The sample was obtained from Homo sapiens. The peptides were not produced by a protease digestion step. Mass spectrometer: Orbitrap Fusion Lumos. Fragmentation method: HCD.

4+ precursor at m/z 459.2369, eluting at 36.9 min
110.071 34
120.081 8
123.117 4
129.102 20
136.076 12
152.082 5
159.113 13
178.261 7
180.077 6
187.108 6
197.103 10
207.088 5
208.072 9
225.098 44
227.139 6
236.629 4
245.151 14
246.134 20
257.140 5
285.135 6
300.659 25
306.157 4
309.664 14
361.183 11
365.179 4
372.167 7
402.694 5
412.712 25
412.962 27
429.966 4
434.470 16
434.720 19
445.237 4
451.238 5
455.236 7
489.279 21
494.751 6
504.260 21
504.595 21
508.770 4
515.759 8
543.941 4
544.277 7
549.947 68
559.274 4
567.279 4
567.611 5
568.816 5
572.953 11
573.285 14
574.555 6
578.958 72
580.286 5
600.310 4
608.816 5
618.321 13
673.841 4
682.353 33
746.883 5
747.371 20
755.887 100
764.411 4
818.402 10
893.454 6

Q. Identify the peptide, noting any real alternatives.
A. VSHFFRELAEEKREG - very high

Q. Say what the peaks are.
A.
* 110.071 = imm. H
* 120.081 = imm. F
* 159.113 = a2
* 187.108 = b2
* 197.103 = int. SH-CO
* 207.088 = int. SH-H2O
* 225.098 = int. SH
* 236.629 = y4-NH3^2+
* 257.140 = int. HF-CO
* 285.135 = int. HF
* 300.659 = y5-H2O^2+
* 306.157 = b3-H2O
* 309.664 = y5^2+
* 361.183 = y3
* 365.179 = y6-H2O^2+
* 372.167 = int. SHF
* 412.712 = y13^4+
* 412.962 = y13^4+ isotope
* 434.470 = y14^4+
* 434.720 = y14^4+ isotope
* 455.236 = y11^3+
* 489.279 = y4
* 504.260 = y12^3+
* 504.595 = y12^3+ isotope
* 508.770 = b8^2+
* 549.947 = y13^3+
* 578.958 = y14^3+
* 580.286 = int. FFRE
* 600.310 = y5-H2O
* 608.816 = b10^2+
* 618.321 = y5
* 673.841 = y11-NH3^2+
* 682.353 = y11^2+
* 746.883 = y12-H2O^2+
* 747.371 = y6
* 755.887 = y12^2+
* 818.402 = y7